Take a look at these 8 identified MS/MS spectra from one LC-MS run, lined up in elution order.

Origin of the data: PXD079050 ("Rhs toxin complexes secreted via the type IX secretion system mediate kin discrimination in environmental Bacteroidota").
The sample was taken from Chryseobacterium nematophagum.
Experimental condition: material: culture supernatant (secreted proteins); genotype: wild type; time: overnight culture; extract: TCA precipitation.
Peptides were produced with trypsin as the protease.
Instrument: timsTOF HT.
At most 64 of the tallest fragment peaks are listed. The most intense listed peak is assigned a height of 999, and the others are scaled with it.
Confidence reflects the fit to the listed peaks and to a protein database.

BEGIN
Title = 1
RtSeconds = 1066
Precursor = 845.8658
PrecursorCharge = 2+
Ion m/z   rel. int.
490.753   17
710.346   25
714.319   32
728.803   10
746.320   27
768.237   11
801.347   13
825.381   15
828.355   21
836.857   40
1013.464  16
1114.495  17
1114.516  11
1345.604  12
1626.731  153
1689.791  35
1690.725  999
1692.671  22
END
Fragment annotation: 710.346 y5, 825.381 y6, 1013.464 y8, 1114.495 y9, 746.320 y12++, 714.319 y12-CH4SO++, 801.347 y13-H2O++, 836.857 parent-H2O++, 1690.725 parent
Best match: AQM[Oxidation]ETTTSDYDREK
ID confidence: fairly high, 90%
Not ruled out: none found
Calculated monoisotopic mass: 1689.7152 Da
Error: +1.1 ppm
Matched intensity: 80%
Protein: Chaperonin GroEL (groL, A0A3M7TK91)
Position in protein: 351-364
Precursor neutral mass: 1689.717 Da

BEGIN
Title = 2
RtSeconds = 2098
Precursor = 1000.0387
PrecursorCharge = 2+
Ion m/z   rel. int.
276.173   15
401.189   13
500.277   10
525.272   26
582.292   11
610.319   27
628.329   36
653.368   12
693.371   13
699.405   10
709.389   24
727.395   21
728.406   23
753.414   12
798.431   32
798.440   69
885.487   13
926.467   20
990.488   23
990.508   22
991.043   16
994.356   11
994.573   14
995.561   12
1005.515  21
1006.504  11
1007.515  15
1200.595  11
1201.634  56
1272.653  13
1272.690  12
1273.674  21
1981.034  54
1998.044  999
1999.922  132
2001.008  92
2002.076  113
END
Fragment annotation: 525.272 y5, 693.371 y7, 1005.515 y11, 1201.634 y13, 1272.653 y14, 628.329 b6, 727.395 b7, 798.440 b8, 994.573 b10, 610.319 b6-H2O, 709.389 b7-H2O, 699.405 a7, 991.043 parent-H2O++
Best match: ETGIQVVAPVPSGAPAPGSHK
ID confidence: fairly high, 90%
Not ruled out: none found
Calculated monoisotopic mass: 1998.0534 Da
Error: +4.7 ppm
Matched intensity: 17%
Precursor neutral mass: 1998.063 Da

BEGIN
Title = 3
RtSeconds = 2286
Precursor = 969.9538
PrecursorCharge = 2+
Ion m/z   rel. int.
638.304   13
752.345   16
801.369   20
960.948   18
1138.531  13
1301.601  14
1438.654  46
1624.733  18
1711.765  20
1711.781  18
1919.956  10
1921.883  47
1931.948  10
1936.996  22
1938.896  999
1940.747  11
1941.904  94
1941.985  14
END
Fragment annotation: 752.345 y5, 1138.531 y9, 1301.601 y10, 1438.654 y11, 1624.733 y12, 1711.765 y13, 638.304 b5, 801.369 b6, 960.948 parent-H2O++, 1938.896 parent
Best match: NISWHYGDLTHYYNR
ID confidence: fairly high, 90%
Not ruled out: none found
Calculated monoisotopic mass: 1937.8809 Da
Error: +6.3 ppm
Matched intensity: 84%
Protein: T9SS C-terminal target domain-containing protein (D1632_11065, A0A3M7LF51)
Position in protein: 47-61
Precursor neutral mass: 1937.893 Da

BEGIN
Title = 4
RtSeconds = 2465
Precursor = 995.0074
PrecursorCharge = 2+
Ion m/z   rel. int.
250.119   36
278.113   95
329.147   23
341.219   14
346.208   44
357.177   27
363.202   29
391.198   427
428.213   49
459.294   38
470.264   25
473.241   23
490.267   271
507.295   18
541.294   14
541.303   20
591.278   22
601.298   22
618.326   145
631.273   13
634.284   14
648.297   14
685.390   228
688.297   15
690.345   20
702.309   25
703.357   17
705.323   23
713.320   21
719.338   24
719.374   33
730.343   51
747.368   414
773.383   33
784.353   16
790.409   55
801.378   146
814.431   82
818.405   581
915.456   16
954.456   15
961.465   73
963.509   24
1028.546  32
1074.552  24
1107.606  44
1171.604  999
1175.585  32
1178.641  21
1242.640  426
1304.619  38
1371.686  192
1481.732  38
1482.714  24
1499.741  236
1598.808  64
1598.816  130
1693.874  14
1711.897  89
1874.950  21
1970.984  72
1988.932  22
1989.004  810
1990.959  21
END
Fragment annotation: 346.208 y3, 459.294 y4, 685.390 y6, 814.431 y7, 961.465 y8, 1074.552 y9, 1171.604 y10, 1242.640 y11, 1371.686 y12, 1499.741 y13, 1598.808 y14, 1711.897 y15, 1874.950 y16, 278.113 b2, 391.198 b3, 490.267 b4, 618.326 b5, 747.368 b6, 818.405 b7, 915.456 b8, 1028.546 b9, 1175.585 b10, 1304.619 b11, 1107.606 y10-CH4SO, 1178.641 y11-CH4SO, 1481.732 y13-H2O, 1482.714 y13-NH3, 1693.874 y15-H2O, 473.241 b4-NH3, 601.298 b5-NH3, 730.343 b6-NH3, 801.378 b7-NH3, 250.119 a2, 363.202 a3, 719.374 a6, 790.409 a7, 1989.004 parent, 329.147 internal-QEA, 341.219 internal-IVQ, 357.177 internal-VQE, 428.213 internal-VQEA, 470.264 internal-IVQE, 713.320 internal-PIM[Oxidation]EPE
Best match: NYIVQEAPIM[Oxidation]EPELQAK
ID confidence: high, 99%
Not ruled out: none found
Calculated monoisotopic mass: 1987.9925 Da
Error: +3.9 ppm
Matched intensity: 91%
Precursor neutral mass: 1988.000 Da

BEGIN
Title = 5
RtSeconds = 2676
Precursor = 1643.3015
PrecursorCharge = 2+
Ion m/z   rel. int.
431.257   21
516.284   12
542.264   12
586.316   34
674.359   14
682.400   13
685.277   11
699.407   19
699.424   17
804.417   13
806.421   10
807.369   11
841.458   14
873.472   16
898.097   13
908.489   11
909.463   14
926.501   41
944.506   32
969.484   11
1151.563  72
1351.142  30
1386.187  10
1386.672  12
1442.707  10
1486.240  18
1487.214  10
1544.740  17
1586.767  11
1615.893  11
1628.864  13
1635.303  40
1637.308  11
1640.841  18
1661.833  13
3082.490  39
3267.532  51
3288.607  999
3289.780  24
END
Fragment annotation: 431.257 y4, 804.417 y8, 1151.563 y11, 1386.187 y28++, 1442.707 y29++, 1486.240 y30++, 1586.767 y32++, 586.316 b6, 699.407 b7, 873.472 b9, 944.506 b10, 3082.490 b31, 926.501 b10-H2O
Best match: ISNSIAISSAPNSSAFIDASSNPSYNGTTNIGK
ID confidence: fairly high, 90%
Not ruled out: none found
Calculated monoisotopic mass: 3284.5797 Da
Error: +2.7 ppm
Matched intensity: 19%
Protein: Fibrobacter succinogenes major paralogous domain-containing protein (D1632_03365, A0A3M7LE72)
Position in protein: 29-61
Precursor neutral mass: 3284.588 Da

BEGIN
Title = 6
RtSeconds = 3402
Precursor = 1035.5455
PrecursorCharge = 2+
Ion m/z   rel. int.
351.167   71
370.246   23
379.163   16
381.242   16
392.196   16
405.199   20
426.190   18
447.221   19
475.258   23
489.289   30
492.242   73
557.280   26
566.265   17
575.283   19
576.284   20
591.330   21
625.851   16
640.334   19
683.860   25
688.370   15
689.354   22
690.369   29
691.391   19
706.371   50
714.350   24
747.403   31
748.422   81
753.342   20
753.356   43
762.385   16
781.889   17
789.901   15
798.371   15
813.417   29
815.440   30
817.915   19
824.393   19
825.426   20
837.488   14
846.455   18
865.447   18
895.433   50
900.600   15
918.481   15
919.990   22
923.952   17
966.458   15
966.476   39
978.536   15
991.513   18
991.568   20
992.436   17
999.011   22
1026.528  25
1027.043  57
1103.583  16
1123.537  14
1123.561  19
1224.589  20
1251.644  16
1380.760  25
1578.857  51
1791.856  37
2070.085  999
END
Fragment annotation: 691.391 y6, 748.422 y7, 1251.644 y11, 1578.857 y14, 846.455 y15++, 379.163 b4, 492.242 b5, 706.371 b7, 688.370 b7-H2O, 351.167 a4, 1026.528 parent-H2O++, 1027.043 parent-NH3++, 2070.085 parent
Best match: SGAYLLTLEMKDGTTQTIK
ID confidence: fairly high, 90%
Not ruled out: none found
Calculated monoisotopic mass: 2069.0715 Da
Error: +2.4 ppm
Matched intensity: 57%
Precursor neutral mass: 2069.076 Da

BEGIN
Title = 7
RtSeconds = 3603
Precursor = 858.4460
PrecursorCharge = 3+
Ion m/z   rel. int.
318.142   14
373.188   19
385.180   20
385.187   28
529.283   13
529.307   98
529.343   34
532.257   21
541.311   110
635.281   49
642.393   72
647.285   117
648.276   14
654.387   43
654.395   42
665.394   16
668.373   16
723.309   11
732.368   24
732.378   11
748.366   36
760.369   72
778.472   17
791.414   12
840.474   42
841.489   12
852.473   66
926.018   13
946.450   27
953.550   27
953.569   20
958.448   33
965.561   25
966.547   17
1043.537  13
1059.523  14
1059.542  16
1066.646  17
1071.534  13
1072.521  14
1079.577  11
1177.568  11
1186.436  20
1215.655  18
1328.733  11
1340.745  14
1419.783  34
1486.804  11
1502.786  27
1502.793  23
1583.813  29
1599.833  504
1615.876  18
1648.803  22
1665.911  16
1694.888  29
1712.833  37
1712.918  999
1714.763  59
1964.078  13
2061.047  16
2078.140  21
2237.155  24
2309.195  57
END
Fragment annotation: 665.394 y5, 778.472 y6, 1419.783 y12, 1665.911 y14, 926.018 y16++, 1964.078 y17, 2078.140 y18, 2309.195 y20, 723.309 b6, 318.142 b3-H2O
Best match: YTAC[Carbamidomethyl]NINAFVLDADQVINIYKK
ID confidence: fairly high, 90%
Not ruled out: none found
Calculated monoisotopic mass: 2572.2996 Da
Error: +6.4 ppm
Matched intensity: 6%
Protein: DUF493 domain-containing protein (D1631_12670, A0A3M7THG5)
Position in protein: 70-91
Precursor neutral mass: 2572.316 Da

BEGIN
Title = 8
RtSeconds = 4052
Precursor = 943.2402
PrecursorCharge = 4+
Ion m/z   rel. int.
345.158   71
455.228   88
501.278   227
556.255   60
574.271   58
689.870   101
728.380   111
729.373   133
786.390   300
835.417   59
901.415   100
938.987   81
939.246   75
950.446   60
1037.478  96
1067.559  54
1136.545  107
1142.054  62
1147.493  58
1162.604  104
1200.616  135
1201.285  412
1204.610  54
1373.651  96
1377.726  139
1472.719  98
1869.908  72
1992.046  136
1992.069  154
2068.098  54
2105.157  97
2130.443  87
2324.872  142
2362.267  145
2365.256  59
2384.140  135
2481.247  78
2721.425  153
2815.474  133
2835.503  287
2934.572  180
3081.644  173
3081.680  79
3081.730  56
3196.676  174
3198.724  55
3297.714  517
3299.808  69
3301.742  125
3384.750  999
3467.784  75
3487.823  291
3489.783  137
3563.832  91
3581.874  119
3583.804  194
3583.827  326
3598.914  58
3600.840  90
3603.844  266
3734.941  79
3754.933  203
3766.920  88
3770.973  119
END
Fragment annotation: 835.417 y8, 950.446 y9, 1037.478 y10, 1136.545 y11, 1377.726 y13, 2068.098 y19, 2481.247 y23, 2835.503 y26, 2934.572 y27, 3081.644 y28, 3196.676 y29, 3297.714 y30, 3384.750 y31, 1162.604 y32+++, 1200.616 y33+++, 3467.784 y32-H2O, 3581.874 y33-H2O, 455.228 b5-H2O, 938.987 parent-NH3++++, 939.246 parent-NH3++++ M+1
Best match: AVNTSTDFVIQLDNAIKNSYVVKIVSDSGETVNTK
ID confidence: fairly high, 90%
Not ruled out: none found
Calculated monoisotopic mass: 3768.9422 Da
Error: -2.8 ppm
Matched intensity: 39%
Precursor neutral mass: 3768.932 Da